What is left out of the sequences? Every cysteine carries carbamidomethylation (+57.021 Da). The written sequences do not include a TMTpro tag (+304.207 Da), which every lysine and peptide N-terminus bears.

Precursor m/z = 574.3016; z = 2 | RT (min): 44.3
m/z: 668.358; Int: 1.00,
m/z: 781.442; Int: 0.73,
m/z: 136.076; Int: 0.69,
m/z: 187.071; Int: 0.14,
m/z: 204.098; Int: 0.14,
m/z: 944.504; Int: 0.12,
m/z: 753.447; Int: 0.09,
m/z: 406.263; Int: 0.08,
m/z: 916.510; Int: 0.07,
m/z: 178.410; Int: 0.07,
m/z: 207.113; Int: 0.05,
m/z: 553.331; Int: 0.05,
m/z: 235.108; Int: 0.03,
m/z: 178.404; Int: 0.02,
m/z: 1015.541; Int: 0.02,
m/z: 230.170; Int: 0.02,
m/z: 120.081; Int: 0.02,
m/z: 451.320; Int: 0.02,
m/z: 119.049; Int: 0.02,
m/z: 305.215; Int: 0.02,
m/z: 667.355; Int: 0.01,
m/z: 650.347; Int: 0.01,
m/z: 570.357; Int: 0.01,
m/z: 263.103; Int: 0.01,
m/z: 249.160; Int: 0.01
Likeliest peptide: TFDLYAN (0.99)
PTMs: only the fixed ones
Elemental formula: C47[13C]7H79N9[15N]2O16
Calculated monoisotopic mass: 1146.5882 Da
Explained intensity: 95%
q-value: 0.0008
Organism: Homo sapiens
Cleavage: one end was not made by the enzyme
What each peak is:
120.081 immonium F
136.076 immonium Y
187.071 y2-NH3
204.098 y2
207.113 internal-YA-CO
235.108 internal-YA
263.103 internal-FD
305.215 intact tag
406.263 b1
553.331 b2
650.347 b3-H2O
668.358 b3
753.447 a4
781.442 b4
916.510 a5
944.504 b5
1015.541 b6

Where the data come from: Origin (species): Homo sapiens. The sample: strain: HCT116; material: cell lysate; extract: soluble fraction after 48-58 °C heat gradient; multiplexed treatments: water control, O-acetyl-ADP-ribose, ADP-ribose, nicotinamide, NAD, AMP (1 mM each). The digesting enzyme was trypsin. The mass spectrometer used was Orbitrap Fusion Lumos, with HCD as the fragmentation method.